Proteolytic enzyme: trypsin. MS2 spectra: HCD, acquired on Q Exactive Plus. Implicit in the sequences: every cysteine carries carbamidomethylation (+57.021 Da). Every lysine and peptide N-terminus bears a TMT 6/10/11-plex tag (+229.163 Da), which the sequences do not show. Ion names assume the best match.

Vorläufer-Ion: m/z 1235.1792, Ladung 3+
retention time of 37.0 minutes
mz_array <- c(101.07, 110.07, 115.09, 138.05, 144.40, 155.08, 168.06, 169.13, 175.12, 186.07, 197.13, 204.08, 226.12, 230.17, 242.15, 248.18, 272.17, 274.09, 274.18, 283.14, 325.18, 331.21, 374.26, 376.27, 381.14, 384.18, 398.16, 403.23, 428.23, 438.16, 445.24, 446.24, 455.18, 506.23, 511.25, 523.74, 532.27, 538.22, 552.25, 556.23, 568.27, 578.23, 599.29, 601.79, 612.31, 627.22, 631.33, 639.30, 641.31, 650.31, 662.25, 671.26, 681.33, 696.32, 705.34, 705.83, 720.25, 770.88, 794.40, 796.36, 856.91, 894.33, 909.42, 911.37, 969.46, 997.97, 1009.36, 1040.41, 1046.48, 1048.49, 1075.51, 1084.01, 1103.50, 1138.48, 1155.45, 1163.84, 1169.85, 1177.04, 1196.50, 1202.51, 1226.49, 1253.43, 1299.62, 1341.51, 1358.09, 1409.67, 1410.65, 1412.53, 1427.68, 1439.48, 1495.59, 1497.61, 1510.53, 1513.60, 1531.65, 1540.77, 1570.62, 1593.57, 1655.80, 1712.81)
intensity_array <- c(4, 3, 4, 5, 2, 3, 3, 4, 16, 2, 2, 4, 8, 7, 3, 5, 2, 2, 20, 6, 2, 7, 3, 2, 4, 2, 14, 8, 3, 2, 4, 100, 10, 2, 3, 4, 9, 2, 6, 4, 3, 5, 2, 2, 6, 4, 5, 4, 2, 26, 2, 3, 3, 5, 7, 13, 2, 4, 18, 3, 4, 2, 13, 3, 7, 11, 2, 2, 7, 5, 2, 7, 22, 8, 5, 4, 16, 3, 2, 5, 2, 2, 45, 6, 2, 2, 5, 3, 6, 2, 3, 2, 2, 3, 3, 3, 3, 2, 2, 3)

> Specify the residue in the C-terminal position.
Arginine [R].

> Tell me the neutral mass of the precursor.
3702.516 Da, the result of (m/z minus 1.00728) times 3.

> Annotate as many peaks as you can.
175.12 = y1; 274.18 = y2; 403.23 = y3; 532.27 = y4; 631.33 = y5; 794.40 = y6; 909.42 = y7; 1046.48 = y8; 523.74 = y8^2; 1103.50 = y9; 552.25 = y9^2; 601.79 = y10^2; 1299.62 = y11; 650.31 = y11^2; 1427.68 = y12; 1540.77 = y13; 770.88 = y13^2; 1655.80 = y14; 1712.81 = y15; 856.91 = y15^2; 969.46 = y17^2; 997.97 = y18^2; 1048.49 = y19^2; 1084.01 = y20^2; 1177.04 = y22^2; 1497.61 = y27^2; 331.21 = b1; 446.24 = b2; 641.31 = y11-H2O^2; 1409.67 = y12-H2O; 1410.65 = y12-NH3; 705.34 = y12-H2O^2; 705.83 = y12-NH3^2; 1075.51 = y20-NH3^2; 428.23 = b2-H2O; 612.31 = b4-H3PO4; 894.33 = b6-H3PO4; 1009.36 = b7-H3PO4; 1253.43 = b9-H3PO4; 1439.48 = b11-H3PO4; 1510.53 = b12-H3PO4; 1202.51 = precursor-H3PO4^3; 155.08 = GP internal; 169.13 = PV-CO internal; 197.13 = PV internal; 226.12 = PQ internal; 242.15 = IQ internal; 283.14 = GPQ internal; 325.18 = QPV internal; 384.18 = TGPQ internal; 398.16 = PQGD internal; 506.23 = PVGHD internal; 511.25 = PQGDI internal; 639.30 = PQGDIQ internal; 101.07 = immonium Q; 110.07 = immonium H; 230.17 = cleaved tag

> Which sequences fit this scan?
TDPS[Phospho]S[Phospho]DDEDADATGPQGDIQPVGHDYVEEVR (99%)

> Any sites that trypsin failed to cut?
None.

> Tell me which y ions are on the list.
y1, y2, y3, y4, y5, y6, y7, y8, y9, y10, y11, y12, y13, y14, y15, y17, y18, y19, y20, y22 and y27.

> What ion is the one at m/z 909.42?
Assignment for m/z 909.42: y7, i.e. the last 7 residues (DYVEEVR), charge 1+.